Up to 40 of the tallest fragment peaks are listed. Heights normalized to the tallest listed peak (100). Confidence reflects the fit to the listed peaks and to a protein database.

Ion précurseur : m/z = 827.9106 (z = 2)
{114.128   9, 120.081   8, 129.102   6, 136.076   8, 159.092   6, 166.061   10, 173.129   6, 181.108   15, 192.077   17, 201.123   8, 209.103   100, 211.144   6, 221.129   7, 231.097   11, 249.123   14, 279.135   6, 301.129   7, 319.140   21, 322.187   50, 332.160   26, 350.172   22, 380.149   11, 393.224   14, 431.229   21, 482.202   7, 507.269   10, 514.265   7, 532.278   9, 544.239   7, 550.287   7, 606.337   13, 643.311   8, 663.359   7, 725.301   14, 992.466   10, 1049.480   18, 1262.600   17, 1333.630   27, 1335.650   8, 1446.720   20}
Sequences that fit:
1. AHLAGGVGPAVGWYHY	99%
PTMs: none
Explained intensity: 61%
Bonds covered: 9 of 15
From protein: BTB/POZ domain-containing protein 17 (Btbd17, Q9DB72)
Residues: 160-175
Species: Mus musculus
Order not shown by the fragments: A1-H2, P9-V11, G12-W13, H15-Y16
Ion assignments: 319.140 [y2] | 482.202 [y3] | 725.301 [y5] | 992.466 [y8] | 1049.480 [y9] | 1262.600 [y12] | 1333.630 [y13] | 1446.720 [y14] | 209.103 [b2] | 322.187 [b3] | 393.224 [b4] | 507.269 [b6] | 606.337 [b7] | 663.359 [b8] | 301.129 [y2-H2O] | 181.108 [a2] | 136.076 [Imm-Y] | 159.092 [Imm-W]

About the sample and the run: Sample organism: Mus musculus. Conditions of this sample: material: brain. Proteins were subjected to digestion with trypsin. Spectra from Q Exactive.